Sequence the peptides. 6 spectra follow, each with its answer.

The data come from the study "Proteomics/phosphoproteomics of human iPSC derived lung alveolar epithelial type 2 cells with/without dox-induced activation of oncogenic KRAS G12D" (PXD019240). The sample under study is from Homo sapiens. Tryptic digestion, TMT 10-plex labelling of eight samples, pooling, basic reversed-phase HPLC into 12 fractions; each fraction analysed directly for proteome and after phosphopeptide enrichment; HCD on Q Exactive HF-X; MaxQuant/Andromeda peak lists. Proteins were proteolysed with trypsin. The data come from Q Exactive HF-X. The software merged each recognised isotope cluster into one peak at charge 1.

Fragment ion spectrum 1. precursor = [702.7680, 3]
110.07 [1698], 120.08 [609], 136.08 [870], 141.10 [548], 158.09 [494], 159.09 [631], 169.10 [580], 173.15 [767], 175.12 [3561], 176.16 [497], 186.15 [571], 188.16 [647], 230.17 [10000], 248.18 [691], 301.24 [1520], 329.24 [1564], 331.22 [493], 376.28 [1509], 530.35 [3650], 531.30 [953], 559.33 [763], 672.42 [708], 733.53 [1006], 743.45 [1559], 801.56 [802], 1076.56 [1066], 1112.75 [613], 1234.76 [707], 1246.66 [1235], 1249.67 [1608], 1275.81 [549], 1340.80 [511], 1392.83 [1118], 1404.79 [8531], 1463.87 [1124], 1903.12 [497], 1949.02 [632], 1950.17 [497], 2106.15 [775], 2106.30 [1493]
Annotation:
| m/z | ion |
|---|---|
| 120.08 | imm F |
| 230.17 | intact tag |
| 331.22 | b1+ |
| 376.28 | y1+ |
| 530.35 | y3+ |
| 1234.76 | b7+ |
| 1392.83 | b9+ |
| 1463.87 | b10+ |
| 2106.30 | prec+ |
Proposed peptide: [TMT6plex]-TFITK[TMT6plex]ANASAIPGK[TMT6plex] (prob. 90%)
Theoretical neutral mass: 2105.2817 Da
Precursor mass error: +0.2 ppm
Share of listed intensity explained: 36%
Backbone bonds with an ion: 6 of 13
Species: Homo sapiens

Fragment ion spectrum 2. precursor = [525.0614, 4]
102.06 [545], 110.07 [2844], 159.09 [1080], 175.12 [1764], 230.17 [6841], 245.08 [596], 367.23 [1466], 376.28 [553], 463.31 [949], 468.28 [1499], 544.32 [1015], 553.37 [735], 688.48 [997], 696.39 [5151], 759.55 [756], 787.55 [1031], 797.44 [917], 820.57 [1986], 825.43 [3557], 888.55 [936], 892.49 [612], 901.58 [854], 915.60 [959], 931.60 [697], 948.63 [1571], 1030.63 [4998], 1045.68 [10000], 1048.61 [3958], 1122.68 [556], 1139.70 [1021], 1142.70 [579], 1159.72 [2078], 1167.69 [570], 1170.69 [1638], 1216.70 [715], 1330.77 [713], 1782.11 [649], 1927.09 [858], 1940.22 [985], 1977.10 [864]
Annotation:
| m/z | ion |
|---|---|
| 102.06 | imm E |
| 110.07 | imm H |
| 230.17 | intact tag |
| 245.08 | internal-DE |
| 367.23 | b1+ |
| 376.28 | y1+ |
| 463.31 | y2+ |
| 468.28 | b2+ |
| 553.37 | a3+ |
| 696.39 | b4+ |
| 797.44 | a5+ |
| 820.57 | y3+ |
| 825.43 | b5+ |
| 931.60 | y4-NH3+ |
| 948.63 | y4+ |
| 1045.68 | y5+ |
| 1142.70 | y6-NH3+ |
| 1159.72 | y6+ |
Proposed peptide: [TMT6plex]-HTLDELNPQK[TMT6plex]SK[TMT6plex] (prob. 99%)
Theoretical neutral mass: 2096.2198 Da
Precursor mass error: -1.6 ppm
Share of listed intensity explained: 61%
Backbone bonds with an ion: 10 of 11
Species: Homo sapiens

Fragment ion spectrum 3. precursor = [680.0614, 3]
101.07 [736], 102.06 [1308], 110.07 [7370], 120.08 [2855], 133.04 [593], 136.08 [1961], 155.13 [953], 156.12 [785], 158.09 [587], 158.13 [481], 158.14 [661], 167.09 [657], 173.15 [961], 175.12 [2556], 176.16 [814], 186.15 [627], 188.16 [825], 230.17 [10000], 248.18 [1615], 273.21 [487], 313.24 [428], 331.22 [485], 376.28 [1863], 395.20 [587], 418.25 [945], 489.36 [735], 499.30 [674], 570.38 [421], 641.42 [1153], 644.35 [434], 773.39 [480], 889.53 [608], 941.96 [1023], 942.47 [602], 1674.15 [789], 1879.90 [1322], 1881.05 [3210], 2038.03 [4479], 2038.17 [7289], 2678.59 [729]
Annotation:
| m/z | ion |
|---|---|
| 102.06 | imm E |
| 110.07 | imm H |
| 230.17 | intact tag |
| 273.21 | a1+ |
| 376.28 | y1+ |
| 489.36 | y2+ |
| 570.38 | b4+ |
| 641.42 | b5+ |
| 889.53 | y5+ |
| 2038.17 | prec+ |
Proposed peptide: [TMT6plex]-AGVLAHLEEERDLK[TMT6plex] (prob. 90%)
Theoretical neutral mass: 2037.1624 Da
Precursor mass error: -0.0 ppm
Share of listed intensity explained: 48%
Backbone bonds with an ion: 5 of 13

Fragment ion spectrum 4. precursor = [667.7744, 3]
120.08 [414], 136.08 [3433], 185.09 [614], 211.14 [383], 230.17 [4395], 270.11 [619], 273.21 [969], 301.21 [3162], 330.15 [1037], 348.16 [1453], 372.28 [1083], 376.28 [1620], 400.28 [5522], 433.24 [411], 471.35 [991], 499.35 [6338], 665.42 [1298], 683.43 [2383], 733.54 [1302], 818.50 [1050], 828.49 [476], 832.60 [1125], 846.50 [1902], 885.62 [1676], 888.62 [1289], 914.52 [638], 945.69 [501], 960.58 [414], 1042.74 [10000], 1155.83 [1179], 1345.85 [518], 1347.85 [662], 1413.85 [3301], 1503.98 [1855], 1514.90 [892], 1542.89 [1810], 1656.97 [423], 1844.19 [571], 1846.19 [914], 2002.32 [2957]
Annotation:
| m/z | ion |
|---|---|
| 136.08 | imm Y |
| 185.09 | internal-PS |
| 211.14 | internal-IP |
| 230.17 | intact tag |
| 273.21 | a1+ |
| 301.21 | b1+ |
| 330.15 | internal-PSY-H2O |
| 348.16 | internal-PSY |
| 372.28 | a2+ |
| 376.28 | y1+ |
| 400.28 | b2+ |
| 471.35 | a3+ |
| 499.35 | b3+ |
| 665.42 | b5-H2O+ |
| 683.43 | b5+ |
| 733.54 | y2+ |
| 818.50 | a6+ |
| 828.49 | b6-H2O+ |
| 832.60 | y3+ |
| 846.50 | b6+ |
| 945.69 | y4+ |
| 1042.74 | y5+ |
| 1155.83 | y6+ |
Proposed peptide: [TMT6plex]-AVVPSYIPLVK[TMT6plex]K[TMT6plex] (prob. 99%)
Theoretical neutral mass: 2000.3007 Da
Precursor mass error: +0.4 ppm
Share of listed intensity explained: 73%
Backbone bonds with an ion: 10 of 11
Species: Homo sapiens

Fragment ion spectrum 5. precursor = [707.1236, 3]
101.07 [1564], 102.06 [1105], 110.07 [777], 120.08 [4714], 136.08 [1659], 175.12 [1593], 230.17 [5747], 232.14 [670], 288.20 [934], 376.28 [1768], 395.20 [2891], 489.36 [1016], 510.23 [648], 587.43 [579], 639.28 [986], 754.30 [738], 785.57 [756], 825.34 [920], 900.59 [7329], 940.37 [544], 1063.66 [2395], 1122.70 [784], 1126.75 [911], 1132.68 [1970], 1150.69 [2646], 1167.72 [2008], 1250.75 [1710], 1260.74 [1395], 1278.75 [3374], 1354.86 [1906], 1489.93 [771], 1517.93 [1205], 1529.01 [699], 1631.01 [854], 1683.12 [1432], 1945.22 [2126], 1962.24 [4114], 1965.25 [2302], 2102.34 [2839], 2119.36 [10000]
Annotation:
| m/z | ion |
|---|---|
| 101.07 | imm Q |
| 102.06 | imm E |
| 136.08 | imm Y |
| 230.17 | intact tag |
| 376.28 | y1+ |
| 489.36 | y2+ |
| 1126.75 | b6+ |
| 1354.86 | b8+ |
| 1489.93 | a9+ |
| 1517.93 | b9+ |
| 1631.01 | b10+ |
| 2119.36 | prec+ |
Proposed peptide: [TMT6plex]-RVVK[TMT6plex]GQVEYLLK[TMT6plex] (prob. 90%)
Theoretical neutral mass: 2118.3497 Da
Precursor mass error: -0.4 ppm
Share of listed intensity explained: 35%
Backbone bonds with an ion: 5 of 11
Species: Homo sapiens

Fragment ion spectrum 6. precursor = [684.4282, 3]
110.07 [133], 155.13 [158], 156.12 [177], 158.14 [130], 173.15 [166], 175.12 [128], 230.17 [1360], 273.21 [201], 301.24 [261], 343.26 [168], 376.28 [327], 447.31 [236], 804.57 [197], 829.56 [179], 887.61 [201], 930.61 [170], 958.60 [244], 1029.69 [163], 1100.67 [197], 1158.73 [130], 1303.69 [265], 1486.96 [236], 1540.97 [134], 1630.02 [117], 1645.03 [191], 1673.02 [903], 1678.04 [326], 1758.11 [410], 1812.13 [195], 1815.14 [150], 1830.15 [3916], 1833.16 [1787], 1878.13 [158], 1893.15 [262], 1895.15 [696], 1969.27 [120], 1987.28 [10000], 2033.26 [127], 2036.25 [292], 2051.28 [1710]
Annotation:
| m/z | ion |
|---|---|
| 230.17 | intact tag |
| 343.26 | b1+ |
| 376.28 | y1+ |
| 447.31 | y2+ |
| 804.57 | y3+ |
| 829.56 | b3+ |
| 887.61 | y4-CH4SO+ |
| 958.60 | b4+ |
| 1029.69 | y6-CH4SO+ |
| 1100.67 | b6+ |
| 1158.73 | y7-CH4SO+ |
| 1540.97 | b8-CH4SO+ |
| 1645.03 | y9-CH4SO+ |
| 2051.28 | prec+ |
Proposed peptide: [TMT6plex]-LK[TMT6plex]EEAAM[Oxidation]K[TMT6plex]AK[TMT6plex] (prob. 90%)
Theoretical neutral mass: 2050.2632 Da
Precursor mass error: -0.2 ppm
Share of listed intensity explained: 20%
Backbone bonds with an ion: 7 of 9
Species: Homo sapiens